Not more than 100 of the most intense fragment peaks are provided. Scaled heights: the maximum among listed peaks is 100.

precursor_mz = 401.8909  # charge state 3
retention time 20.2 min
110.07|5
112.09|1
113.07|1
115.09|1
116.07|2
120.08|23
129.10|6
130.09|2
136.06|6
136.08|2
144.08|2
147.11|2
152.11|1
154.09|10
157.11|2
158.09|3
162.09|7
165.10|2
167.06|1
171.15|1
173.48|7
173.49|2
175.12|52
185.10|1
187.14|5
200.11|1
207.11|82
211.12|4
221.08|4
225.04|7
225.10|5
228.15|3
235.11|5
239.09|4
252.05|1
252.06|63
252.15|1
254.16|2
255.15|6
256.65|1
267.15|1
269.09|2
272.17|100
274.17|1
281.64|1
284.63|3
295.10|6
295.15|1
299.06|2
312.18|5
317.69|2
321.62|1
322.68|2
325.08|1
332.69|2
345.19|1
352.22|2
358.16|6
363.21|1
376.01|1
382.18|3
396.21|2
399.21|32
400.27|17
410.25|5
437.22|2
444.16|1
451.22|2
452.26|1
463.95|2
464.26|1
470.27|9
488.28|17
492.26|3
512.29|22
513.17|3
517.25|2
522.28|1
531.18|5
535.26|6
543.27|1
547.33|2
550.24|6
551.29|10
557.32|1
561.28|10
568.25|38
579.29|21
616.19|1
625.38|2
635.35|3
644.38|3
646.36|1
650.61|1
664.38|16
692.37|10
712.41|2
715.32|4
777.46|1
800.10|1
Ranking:
1. ARYTSIISHR, probability 0.99
Modifications: none
Chemical formula: C52H86N18O15
Error: -0.9 ppm
Share of listed intensity explained: 29%
Backbone bonds with an ion: 7 of 9
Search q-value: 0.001
Order not fixed by the main ion series: A1-R2, Y3-T4
Peak labels: 175.12 y1; 312.18 y2; 399.21 y3; 200.11 y3 2+; 512.29 y4; 256.65 y4 2+; 625.38 y5; 712.41 y6; 228.15 b2; 492.26 b4; 579.29 b5; 692.37 b6; 157.11 y1-H2O; 158.09 y1-NH3; 295.15 y2-NH3; 382.18 y3-NH3; 211.12 b2-NH3; 561.28 b5-H2O; 363.21 a3; 464.26 a4; 551.29 a5; 664.38 a6; 396.21 precursor-NH3 3+; 110.07 imm(H); 112.09 imm(R-NH3); 136.08 imm(Y)

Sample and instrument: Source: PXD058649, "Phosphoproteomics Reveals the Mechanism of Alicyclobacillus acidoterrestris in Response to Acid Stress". The sample was sourced from Alicyclobacillus acidoterrestris. Experimental condition: material: cells; medium: AAM medium. The proteins were cleaved with trypsin. The instrument in this experiment was Q Exactive HF; ions were fragmented by HCD.